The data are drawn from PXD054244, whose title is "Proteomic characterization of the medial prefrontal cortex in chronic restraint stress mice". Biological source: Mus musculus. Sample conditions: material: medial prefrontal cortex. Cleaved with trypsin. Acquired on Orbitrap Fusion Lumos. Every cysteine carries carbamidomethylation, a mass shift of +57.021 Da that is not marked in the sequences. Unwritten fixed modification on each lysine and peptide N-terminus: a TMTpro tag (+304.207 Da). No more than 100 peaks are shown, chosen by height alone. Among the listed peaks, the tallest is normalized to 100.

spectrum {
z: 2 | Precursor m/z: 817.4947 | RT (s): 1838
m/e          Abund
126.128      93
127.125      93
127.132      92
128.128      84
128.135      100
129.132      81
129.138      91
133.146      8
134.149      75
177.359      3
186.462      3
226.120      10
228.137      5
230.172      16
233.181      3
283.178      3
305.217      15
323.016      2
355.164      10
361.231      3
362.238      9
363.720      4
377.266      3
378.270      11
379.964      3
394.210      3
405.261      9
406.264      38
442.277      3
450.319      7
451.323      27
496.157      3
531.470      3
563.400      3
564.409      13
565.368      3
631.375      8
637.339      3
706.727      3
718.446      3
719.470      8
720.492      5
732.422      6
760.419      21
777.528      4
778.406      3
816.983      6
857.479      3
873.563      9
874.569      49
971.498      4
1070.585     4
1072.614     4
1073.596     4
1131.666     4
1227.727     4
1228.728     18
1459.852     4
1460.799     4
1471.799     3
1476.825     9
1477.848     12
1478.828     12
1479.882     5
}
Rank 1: TPQEPGGVLK
How sure: 0.99
Theoretical neutral mass: 1632.9696 Da | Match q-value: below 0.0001 | Source protein: Guanine nucleotide-binding protein-like 1 (Gnl1, P36916) | Position in protein: 263-272 | Neutral mass: 1632.975 Da
Fragment assignments: 126.128 tag reporter, 127.125 tag reporter, 127.132 tag reporter, 128.128 tag reporter, 128.135 tag reporter, 129.132 tag reporter, 129.138 tag reporter, 133.146 tag reporter, 134.149 tag reporter, 226.120 int PQ, 305.217 tag ion, 355.164 int PQE, 378.270 a1, 406.264 b1, 451.323 y1, 564.409 y2, 631.375 b3, 720.492 y4, 732.422 a4, 760.419 b4, 777.528 y5, 857.479 b5, 874.569 y6, 971.498 b7, 1070.585 b8, 1131.666 y8, 1228.728 y9